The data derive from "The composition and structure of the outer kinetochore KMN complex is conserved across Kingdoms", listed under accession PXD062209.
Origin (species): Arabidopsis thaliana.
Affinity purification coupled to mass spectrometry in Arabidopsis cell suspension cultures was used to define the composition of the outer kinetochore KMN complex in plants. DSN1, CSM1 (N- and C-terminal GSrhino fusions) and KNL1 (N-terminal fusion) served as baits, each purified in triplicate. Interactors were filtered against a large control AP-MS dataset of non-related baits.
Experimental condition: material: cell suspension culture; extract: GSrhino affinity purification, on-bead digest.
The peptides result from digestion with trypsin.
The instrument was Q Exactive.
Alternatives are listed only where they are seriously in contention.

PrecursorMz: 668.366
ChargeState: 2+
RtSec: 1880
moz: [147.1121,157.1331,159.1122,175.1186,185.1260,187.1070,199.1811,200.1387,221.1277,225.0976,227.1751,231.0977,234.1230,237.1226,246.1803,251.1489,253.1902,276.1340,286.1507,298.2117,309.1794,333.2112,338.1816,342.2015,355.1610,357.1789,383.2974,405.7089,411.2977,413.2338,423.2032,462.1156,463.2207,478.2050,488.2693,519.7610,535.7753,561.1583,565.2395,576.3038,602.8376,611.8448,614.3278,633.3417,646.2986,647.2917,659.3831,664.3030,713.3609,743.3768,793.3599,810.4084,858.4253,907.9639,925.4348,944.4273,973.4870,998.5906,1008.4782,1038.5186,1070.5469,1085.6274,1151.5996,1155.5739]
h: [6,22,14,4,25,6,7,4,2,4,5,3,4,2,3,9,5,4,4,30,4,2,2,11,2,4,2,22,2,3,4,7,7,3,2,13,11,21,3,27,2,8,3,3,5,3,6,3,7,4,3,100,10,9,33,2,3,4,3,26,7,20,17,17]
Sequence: ALLLDPHNESVK
Conf.: confident, 99%
Other contenders: none found
Cleavages seen: 9 of 11 | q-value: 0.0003 | Observed mass: 1334.717 Da
Fragment ions: y1 147.1121 | a2 157.1331 | int(SV-CO) 159.1122 | b2 185.1260 | int(SV) 187.1070 | int(LL-CO) 199.1811 | int(LL) 227.1751 | y2 246.1803 | b3 298.2117 | y3 333.2112 | int(LLD) 342.2015 | y6²⁺ 357.1789 | a4 383.2974 | y7²⁺ 405.7089 | b4 411.2977 | y8²⁺ 463.2207 | int(PHNE) 478.2050 | y9²⁺ 519.7610 | y5 576.3038 | int(PHNESV) 664.3030 | y6 713.3609 | y7 810.4084 | y8 925.4348 | y9 1038.5186 | y10 1151.5996